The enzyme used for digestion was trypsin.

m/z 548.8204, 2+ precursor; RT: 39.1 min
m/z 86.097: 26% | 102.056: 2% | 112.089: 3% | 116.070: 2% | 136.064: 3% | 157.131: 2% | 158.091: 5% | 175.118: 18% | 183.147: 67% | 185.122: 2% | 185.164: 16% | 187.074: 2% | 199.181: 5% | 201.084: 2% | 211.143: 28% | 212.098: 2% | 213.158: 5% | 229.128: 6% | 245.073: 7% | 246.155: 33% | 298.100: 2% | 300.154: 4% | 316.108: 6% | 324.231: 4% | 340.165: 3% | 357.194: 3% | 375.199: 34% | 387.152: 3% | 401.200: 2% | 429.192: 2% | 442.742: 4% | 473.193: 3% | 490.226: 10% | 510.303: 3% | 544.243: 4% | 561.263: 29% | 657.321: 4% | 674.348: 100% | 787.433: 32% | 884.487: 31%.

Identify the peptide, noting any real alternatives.
- LVPIIADEAR | 99%

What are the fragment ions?
  674.348 y6
  183.147 PI-CO internal
  375.199 y3
  246.155 y2
  787.433 y7
  884.487 y8
  561.263 y5
  211.143 PI internal
  86.097 imm L/I
  175.118 y1
  185.164 a2
  490.226 y4
  245.073 DE internal
  316.108 ADE internal
  229.128 y2-NH3
  213.158 b2
  158.091 y1-NH3
  300.154 IAD internal
  544.243 y5-NH3
  324.231 PII internal
  442.742 y8++
  657.321 y6-NH3
  112.089 imm R-NH3
  387.152 ADEA internal
  357.194 y3-H2O
  473.193 y4-NH3
  298.100 ADE-H2O internal
  187.074 AD internal
  429.192 IADE internal
  201.084 EA internal
  102.056 imm E

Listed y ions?
y1, y2, y3, y4, y5, y6, y7 and y8.

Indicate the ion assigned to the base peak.
The peak at m/z 674.348 comes from y6, that is, the last 6 residues (IADEAR), charge 1+.